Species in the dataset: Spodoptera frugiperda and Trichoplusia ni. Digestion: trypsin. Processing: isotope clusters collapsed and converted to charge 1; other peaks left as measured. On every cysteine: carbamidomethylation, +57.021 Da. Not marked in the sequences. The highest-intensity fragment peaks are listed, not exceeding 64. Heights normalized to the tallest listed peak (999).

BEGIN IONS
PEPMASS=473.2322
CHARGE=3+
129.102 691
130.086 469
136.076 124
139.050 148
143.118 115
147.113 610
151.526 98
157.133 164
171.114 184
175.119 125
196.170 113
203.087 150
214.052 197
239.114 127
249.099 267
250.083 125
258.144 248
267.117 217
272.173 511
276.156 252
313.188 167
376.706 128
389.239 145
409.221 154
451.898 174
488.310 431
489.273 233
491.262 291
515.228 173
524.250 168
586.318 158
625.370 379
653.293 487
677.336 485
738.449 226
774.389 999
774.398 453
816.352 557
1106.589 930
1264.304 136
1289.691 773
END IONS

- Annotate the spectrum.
  y(1)	147.113
y(2)	276.156
y(3)	389.239
y(4)	488.310
y(5)	625.370
y(5)++	313.188
y(6)	738.449
b(8)++	515.228
y(1)-H2O	129.102
y(1)-NH3	130.086
y(2)-H2O	258.144
y(8)-H2O++	489.273
y(9)-NH3	1106.589
precursor-CH4SO+++	451.898

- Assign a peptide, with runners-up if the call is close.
  M[Oxidation]M[Oxidation]QEQLHVLEK 99%

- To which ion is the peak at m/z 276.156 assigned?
  The peak at m/z 276.156 is y(2): the last 2 residues (EK), charge 1+.